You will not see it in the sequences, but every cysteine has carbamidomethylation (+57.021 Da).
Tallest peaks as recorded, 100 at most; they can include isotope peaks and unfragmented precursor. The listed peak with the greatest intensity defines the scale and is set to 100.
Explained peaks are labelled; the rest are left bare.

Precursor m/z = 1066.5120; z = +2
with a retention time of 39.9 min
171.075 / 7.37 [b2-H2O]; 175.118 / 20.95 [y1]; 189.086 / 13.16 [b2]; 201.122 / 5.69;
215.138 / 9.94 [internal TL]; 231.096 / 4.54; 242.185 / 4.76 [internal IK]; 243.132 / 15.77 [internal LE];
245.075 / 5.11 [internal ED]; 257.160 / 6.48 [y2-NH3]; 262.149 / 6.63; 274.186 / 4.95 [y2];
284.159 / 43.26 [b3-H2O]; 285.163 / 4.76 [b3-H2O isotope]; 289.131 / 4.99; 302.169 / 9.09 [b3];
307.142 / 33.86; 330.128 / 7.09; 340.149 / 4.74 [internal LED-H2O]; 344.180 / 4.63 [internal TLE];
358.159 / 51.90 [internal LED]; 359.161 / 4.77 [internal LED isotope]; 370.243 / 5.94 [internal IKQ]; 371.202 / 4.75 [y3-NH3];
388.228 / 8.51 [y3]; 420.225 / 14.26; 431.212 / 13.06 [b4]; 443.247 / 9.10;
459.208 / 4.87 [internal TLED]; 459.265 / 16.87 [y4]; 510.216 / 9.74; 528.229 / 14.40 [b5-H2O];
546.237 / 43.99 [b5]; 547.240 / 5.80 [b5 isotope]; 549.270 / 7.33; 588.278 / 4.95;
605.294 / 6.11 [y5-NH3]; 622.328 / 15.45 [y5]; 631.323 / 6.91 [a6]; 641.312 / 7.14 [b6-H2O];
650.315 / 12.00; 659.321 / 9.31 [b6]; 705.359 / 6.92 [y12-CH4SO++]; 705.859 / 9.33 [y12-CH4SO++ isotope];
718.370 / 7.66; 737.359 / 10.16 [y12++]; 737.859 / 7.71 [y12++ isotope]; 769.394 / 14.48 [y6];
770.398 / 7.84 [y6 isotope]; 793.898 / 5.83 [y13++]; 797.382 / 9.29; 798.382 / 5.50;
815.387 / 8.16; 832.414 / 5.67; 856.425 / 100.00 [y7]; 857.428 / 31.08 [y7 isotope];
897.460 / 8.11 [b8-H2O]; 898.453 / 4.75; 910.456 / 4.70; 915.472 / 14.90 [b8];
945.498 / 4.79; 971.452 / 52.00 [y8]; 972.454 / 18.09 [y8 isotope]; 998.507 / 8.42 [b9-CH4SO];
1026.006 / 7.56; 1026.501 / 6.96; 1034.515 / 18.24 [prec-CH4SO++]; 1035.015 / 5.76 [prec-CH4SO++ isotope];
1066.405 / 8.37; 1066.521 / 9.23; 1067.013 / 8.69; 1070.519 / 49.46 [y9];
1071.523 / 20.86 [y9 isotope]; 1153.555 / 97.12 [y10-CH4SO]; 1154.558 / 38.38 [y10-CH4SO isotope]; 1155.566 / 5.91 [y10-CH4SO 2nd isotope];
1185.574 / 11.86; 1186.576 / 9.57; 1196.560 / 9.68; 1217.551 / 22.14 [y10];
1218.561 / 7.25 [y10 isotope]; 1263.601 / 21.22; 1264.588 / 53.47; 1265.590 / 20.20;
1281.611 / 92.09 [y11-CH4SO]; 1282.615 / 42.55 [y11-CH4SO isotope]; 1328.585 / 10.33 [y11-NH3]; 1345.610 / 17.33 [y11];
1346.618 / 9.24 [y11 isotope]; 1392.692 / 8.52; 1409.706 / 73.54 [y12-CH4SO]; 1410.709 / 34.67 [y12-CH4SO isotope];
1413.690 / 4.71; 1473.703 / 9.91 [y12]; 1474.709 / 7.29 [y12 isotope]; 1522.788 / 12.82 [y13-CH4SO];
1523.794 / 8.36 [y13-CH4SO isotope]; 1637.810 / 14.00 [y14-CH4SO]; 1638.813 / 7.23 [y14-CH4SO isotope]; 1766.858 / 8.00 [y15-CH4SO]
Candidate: STLEDIKQM[Oxidation]VDSFYANVR - 99%
Mods: oxidation on M9
Chemical formula: C92H146N24O32S
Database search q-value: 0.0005
Species: Flavobacterium johnsoniae
Measured neutral mass: 2131.009 Da

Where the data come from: Species of origin: Flavobacterium johnsoniae UW101. The digestion used trypsin. The mass spectrometer used for acquisition was Orbitrap Fusion Lumos.